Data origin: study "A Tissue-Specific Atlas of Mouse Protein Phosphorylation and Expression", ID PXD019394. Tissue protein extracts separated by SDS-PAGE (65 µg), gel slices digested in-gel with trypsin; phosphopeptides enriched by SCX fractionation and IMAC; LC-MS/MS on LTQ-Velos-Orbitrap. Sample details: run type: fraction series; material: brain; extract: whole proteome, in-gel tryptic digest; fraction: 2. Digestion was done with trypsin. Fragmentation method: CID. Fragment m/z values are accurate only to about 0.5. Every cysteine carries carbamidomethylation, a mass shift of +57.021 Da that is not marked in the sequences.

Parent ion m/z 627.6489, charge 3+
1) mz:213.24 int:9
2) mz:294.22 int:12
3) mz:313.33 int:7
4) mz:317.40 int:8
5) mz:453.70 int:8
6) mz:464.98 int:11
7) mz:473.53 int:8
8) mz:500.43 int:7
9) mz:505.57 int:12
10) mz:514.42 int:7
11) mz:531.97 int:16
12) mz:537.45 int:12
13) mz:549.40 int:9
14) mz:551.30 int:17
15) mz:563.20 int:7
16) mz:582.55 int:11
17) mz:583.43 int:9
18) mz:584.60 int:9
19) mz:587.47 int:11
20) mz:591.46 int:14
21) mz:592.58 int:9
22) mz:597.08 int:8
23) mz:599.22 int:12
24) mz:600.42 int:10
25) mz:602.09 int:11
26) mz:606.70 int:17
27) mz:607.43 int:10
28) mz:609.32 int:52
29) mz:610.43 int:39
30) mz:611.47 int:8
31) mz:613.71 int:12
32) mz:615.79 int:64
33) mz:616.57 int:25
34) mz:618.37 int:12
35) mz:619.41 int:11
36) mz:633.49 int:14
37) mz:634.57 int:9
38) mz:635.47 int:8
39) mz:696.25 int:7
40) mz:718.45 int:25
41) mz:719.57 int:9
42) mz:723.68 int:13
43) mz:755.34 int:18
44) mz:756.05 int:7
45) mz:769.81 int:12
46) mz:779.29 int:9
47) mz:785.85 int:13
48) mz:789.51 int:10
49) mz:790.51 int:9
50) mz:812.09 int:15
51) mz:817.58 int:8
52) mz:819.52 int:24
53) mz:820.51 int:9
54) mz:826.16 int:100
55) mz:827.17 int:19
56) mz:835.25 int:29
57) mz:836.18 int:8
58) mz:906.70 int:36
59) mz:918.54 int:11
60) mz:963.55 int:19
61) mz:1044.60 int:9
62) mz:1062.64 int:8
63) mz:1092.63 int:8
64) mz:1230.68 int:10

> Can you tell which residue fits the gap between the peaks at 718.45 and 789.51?
The interval measures 71.06 and matches alanine (A), residue mass 71.04.

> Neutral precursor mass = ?
In daltons, 1879.925, from (m/z − 1.00728) × 3.

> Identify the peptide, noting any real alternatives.
LVLTCMAEGSWPLEFK (confident)

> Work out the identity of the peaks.
b2 (213.24); y2 (294.22); y5^2 (317.40); y7^2 (453.70); b10^2 (531.97); y10^2 (582.55); b5 (587.47); b11-18^2 (615.79); y5 (633.49); b6 (718.45); b6+i (719.57); b7 (789.51); y6 (819.52); y6+i (820.51); y14-18^2 (826.16); y14^2 (835.25); y7 (906.70); b8 (918.54); y8 (963.55); b10-18 (1044.60); b10 (1062.64); y9 (1092.63); b11-18 (1230.68)

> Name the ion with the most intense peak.
At m/z 826.16 the ion is y14-18^2, which denotes the last 14 residues (LTCMAEGSWPLEFK), charge 2+ after loss of water.